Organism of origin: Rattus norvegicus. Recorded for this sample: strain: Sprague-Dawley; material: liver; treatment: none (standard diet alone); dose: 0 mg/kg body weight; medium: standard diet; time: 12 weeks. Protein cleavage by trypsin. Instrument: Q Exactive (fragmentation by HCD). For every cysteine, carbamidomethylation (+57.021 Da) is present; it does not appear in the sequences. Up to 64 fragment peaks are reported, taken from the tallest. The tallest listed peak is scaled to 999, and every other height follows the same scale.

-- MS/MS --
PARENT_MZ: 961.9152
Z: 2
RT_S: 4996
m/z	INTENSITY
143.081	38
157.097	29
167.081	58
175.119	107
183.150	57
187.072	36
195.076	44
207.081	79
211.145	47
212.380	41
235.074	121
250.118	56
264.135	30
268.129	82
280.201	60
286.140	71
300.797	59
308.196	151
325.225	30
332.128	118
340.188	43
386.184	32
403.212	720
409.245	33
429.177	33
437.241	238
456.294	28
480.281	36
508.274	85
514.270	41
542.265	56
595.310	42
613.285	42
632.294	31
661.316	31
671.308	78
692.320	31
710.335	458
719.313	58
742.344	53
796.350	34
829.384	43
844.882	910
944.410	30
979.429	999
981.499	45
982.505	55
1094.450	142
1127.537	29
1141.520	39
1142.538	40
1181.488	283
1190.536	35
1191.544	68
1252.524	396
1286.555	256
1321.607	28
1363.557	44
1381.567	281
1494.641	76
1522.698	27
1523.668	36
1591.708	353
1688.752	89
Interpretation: M[Oxidation]SPPLEASDPYSNDPMR, probability 0.99
Mods: oxidation on M1
Precursor mass error: -1.4 ppm
Explained intensity: 76%
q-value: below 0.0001
Taxon: Rattus norvegicus
Stretches of unproven order: M1-S2, P10-Y11, S12-D14, P15-M16
Labelled peaks: 175.119 -> y1 +R, 403.212 -> y3 +PM, 719.313 -> y6 +SND, 979.429 -> y8 +PY, 1094.450 -> y9 +D, 1181.488 -> y10 +S, 1252.524 -> y11 +A, 1381.567 -> y12 +E, 1494.641 -> y13 +L, 1591.708 -> y14 +P, 796.350 -> y14^2, 1688.752 -> y15 +P, 844.882 -> y15^2, 235.074 -> b2 +M[Oxidation]S, 332.128 -> b3 +P, 429.177 -> b4 +P, 542.265 -> b5 +L, 671.308 -> b6 +E, 742.344 -> b7 +A, 829.384 -> b8 +S, 944.410 -> b9 +D, 386.184 -> y3-NH3, 1363.557 -> y12-H2O, 268.129 -> b3-CH4SO, 207.081 -> a2, 514.270 -> a5, 183.150 -> PL-CO internal, 211.145 -> PL internal, 308.196 -> PPL internal, 340.188 -> PLE internal, 437.241 -> PPLE internal, 508.274 -> PPLEA internal, 595.310 -> PPLEAS internal, 613.285 -> PLEASD internal